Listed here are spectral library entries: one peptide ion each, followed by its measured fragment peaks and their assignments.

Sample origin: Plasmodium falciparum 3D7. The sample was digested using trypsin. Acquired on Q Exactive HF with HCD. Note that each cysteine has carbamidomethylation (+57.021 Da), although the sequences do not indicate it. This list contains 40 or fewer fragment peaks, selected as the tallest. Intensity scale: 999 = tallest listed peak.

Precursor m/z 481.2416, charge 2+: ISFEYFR
```text
69.070|66
70.066|88
72.081|39
84.045|18 (E-H2O immonium)
84.081|51
86.097|999 (L/I immonium)
87.044|19
87.056|16
89.060|24
102.055|15 (E immonium)
110.071|64
112.087|23 (R-NH3 immonium)
116.071|18
120.081|317 (F immonium)
129.102|40
130.086|24
136.076|86 (Y immonium)
147.113|28
158.092|34 (y1-NH3)
173.128|118 (a2)
175.119|142 (y1)
183.113|20 (b2-H2O)
187.144|21
190.097|22
201.124|49 (b2)
207.113|86 (SF-CO internal)
235.107|60 (SF internal)
249.123|36 (FE-CO internal)
277.118|47 (FE internal)
283.143|41 (YF-CO internal)
293.113|20 (EY internal)
305.160|79 (y2-NH3)
311.139|23 (YF internal)
322.187|31 (y2)
364.147|48 (SFE internal)
468.225|31 (y3-NH3)
485.250|102 (y3)
614.292|76 (y4)
761.359|92 (y5)
848.392|149 (y6)
```
P(correct): 99%

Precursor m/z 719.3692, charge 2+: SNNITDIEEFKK
```text
110.072|138
115.051|97
120.081|213 (F immonium)
129.103|714 (y1-H2O)
130.087|123 (y1-NH3)
136.076|224
147.077|77
147.113|199 (y1)
157.061|156
183.114|70
184.072|78 (b2-H2O)
185.056|189 (b2-NH3)
200.140|283 (NI-CO internal)
201.124|110
202.083|999 (b2)
216.098|69
220.478|158
220.505|203
228.135|105 (NI internal)
229.094|82 (NN internal)
243.134|82 (IE internal)
248.161|81
259.093|78 (EE internal)
275.208|179 (y2)
276.171|192 (FK internal)
299.099|144 (b3-NH3)
316.125|357 (b3)
330.167|91 (ITD internal)
367.162|125
373.152|200
422.278|221 (y3)
444.223|86
459.211|85 (TDIE internal)
551.321|138 (y4)
573.270|72
588.251|116
680.364|143 (y5)
793.452|156 (y6)
908.476|149 (y7)
1009.522|412 (y8)
```
P(correct): 99%

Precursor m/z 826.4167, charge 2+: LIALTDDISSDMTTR
```text
120.081|363
129.066|117
129.102|410
130.086|160
136.076|893
141.103|146
147.113|187
157.061|155
157.134|204 (IA-CO internal)
159.092|124
169.097|189
175.119|442 (y1)
185.129|215 (IA internal)
185.165|498
199.071|135
199.181|972 (a2)
201.124|190 (IS internal)
213.160|211
214.082|180
215.139|143 (LT internal)
227.175|999 (b2)
229.117|117 (DI internal)
283.140|122
298.212|500 (b3)
332.111|145 (TDD internal)
508.255|453 (y4)
593.306|262
710.312|146 (y6)
765.359|252
797.342|573 (y7)
896.398|237
910.432|429 (y8)
1025.451|383 (y9)
1043.455|144
1140.490|424 (y10)
1141.477|117
1241.533|613 (y11)
1354.598|185 (y12)
1425.657|427 (y13)
1426.640|126
```
P(correct): 99%

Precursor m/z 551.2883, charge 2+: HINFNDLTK
```text
84.045|152
84.081|380 (K-NH3 immonium)
86.097|999 (L/I immonium)
87.056|136 (N immonium)
88.040|78 (D immonium)
101.071|79
102.055|99
104.053|44
110.072|730 (H immonium)
116.071|44
120.081|194 (F immonium)
129.102|445 (y1-H2O)
130.086|194 (y1-NH3)
136.076|250
138.066|67
141.102|178
147.113|226 (y1)
169.097|111
169.134|180
173.128|229
175.119|131
178.134|101
185.164|55
186.124|42
197.128|88
201.123|65
220.382|296
223.155|449 (a2)
230.150|46 (y2-H2O)
234.124|44 (NF-CO internal)
248.160|106 (y2)
251.150|174 (b2)
262.118|50 (NF internal)
262.150|68
307.143|50
347.183|62 (b3-H2O)
491.191|54 (NFND internal)
584.746|43
741.320|100 (b6)
851.419|43 (y7)
```
P(correct): 98%